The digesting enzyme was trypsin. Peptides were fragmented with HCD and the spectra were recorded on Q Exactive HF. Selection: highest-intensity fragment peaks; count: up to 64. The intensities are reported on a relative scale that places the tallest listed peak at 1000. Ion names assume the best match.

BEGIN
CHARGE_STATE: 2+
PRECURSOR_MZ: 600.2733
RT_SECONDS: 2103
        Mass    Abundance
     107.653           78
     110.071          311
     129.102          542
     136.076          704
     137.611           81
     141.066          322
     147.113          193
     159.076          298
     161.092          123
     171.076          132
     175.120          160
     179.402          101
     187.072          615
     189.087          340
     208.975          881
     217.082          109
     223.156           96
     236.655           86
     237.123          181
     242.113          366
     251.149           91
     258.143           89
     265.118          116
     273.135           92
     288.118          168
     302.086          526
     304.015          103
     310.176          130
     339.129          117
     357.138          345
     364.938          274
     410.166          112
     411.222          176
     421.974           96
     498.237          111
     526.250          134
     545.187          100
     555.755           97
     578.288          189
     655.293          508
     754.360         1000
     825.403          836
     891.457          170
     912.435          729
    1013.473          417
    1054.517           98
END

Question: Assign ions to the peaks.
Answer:
- 129.102: y1-18
- 136.076: immonium Y
- 147.113: y1
- 159.076: a2
- 161.092: int(TS-28)
- 171.076: int(TS-18)
- 187.072: b2
- 189.087: int(TS)
- 217.082: int(DT)
- 237.123: int(TY-28)
- 258.143: int(SAV)
- 265.118: int(TY)
- 288.118: b3
- 310.176: y2
- 357.138: b4-18
- 411.222: y3
- 498.237: y9-18^2
- 526.250: y4
- 555.755: y10-18^2
- 655.293: y5
- 754.360: y6
- 825.403: y7
- 912.435: y8
- 1013.473: y9

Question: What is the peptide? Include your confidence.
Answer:
- ADTSAVEDTYK | 99%